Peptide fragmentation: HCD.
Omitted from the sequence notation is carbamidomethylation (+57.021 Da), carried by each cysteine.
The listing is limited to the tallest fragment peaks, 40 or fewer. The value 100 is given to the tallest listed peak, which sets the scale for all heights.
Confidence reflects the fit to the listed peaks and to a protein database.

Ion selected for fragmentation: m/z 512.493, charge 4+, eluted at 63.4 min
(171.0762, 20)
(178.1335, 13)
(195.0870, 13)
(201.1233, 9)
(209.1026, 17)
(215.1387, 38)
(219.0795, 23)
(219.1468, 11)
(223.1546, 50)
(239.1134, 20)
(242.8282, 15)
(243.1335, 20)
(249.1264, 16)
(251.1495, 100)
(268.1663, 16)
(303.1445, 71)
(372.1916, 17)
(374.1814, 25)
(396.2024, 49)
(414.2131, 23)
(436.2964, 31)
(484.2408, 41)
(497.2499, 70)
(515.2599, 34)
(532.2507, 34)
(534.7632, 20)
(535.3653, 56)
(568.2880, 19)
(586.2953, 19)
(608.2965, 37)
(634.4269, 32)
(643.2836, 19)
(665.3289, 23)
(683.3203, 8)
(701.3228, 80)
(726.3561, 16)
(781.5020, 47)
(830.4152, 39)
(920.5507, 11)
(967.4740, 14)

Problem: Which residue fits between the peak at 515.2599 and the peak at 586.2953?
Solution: A difference of 71.0354 is observed; it matches alanine (A), residue mass 71.0371.

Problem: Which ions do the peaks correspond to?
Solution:
303.1445: y2
374.1814: y3
532.2507: y5
830.4152: y8
967.4740: y9
484.2408: y9^2
534.7632: y10^2
608.2965: y11^2
251.1495: b2
414.2131: b3
515.2599: b4
586.2953: b5
701.3228: b6
643.2836: y6-NH3
396.2024: b3-H2O
497.2499: b4-H2O
249.1264: b4-H2O^2
568.2880: b5-H2O
223.1546: a2
195.0870: int. HG
209.1026: int. AH
239.1134: int. TH

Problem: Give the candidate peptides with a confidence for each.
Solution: HLYTADMFTHGIQSAAHF, 99%

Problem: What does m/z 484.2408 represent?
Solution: The identity of the m/z 484.2408 peak is y9^2: the last 9 residues (HGIQSAAHF), charge 2+.

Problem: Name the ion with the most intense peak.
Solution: Peak at m/z 251.1495, assigned b2: the first 2 residues (HL), charge 1+.